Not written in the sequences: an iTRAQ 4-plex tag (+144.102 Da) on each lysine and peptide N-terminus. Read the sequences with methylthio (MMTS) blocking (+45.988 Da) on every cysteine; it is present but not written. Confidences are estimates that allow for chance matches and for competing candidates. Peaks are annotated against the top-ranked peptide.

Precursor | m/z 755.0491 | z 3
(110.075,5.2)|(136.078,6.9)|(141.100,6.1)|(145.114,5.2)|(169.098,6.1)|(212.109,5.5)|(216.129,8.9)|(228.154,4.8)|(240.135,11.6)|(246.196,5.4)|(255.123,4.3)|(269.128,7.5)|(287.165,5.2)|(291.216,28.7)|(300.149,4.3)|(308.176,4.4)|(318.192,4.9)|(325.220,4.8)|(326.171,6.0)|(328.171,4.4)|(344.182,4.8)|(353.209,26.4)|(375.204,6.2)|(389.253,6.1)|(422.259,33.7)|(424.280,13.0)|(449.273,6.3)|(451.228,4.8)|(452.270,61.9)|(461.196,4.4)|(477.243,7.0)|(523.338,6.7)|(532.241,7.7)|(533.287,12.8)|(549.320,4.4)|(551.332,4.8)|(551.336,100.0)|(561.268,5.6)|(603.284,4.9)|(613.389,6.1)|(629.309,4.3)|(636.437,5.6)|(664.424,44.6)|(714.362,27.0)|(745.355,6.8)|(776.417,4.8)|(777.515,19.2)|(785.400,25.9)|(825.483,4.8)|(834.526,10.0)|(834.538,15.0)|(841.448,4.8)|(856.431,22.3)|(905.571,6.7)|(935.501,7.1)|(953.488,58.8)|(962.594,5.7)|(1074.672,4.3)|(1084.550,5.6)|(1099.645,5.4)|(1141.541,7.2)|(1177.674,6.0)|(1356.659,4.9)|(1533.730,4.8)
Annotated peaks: [(136.08, "imm(Y)"), (141.10, "int. PA-CO"), (169.10, "int. PA"), (240.14, "int. PAA"), (291.22, "y1+"), (353.21, "b2+"), (389.25, "b6++"), (422.26, "y2+"), (424.28, "a3+"), (452.27, "b3+"), (477.24, "y7++"), (532.24, "int. PAAYE"), (533.29, "y3-H2O+"), (551.34, "b4+"), (664.42, "b5+"), (714.36, "y4+"), (777.52, "b6+"), (785.40, "y5+"), (834.53, "b7+"), (856.43, "y6+"), (953.49, "y7+")]
Match: AHVVILGGGTGGM[Oxidation]PAAYEMK
Posterior probability: 0.99
Modified residues: oxidation on M13; Cleavages seen: 12 of 19; Organism: Acidithiobacillus ferrooxidans; Observed mass: 2262.125 Da

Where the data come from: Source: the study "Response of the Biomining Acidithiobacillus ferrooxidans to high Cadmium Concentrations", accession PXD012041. Source species: Acidithiobacillus ferrooxidans ATCC 53993. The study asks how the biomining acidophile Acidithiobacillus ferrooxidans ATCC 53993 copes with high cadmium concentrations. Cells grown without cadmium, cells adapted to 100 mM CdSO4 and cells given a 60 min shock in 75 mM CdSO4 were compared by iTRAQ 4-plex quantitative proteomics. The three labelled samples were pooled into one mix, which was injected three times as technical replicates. Conditions of this sample: strain: ATCC 53993; material: cells; itraq mix: control (114), adapted to 100 mM CdSO4 (115), 60 min shock in 75 mM CdSO4 (116). Proteins were digested with trypsin. The instrument was TripleTOF 5600.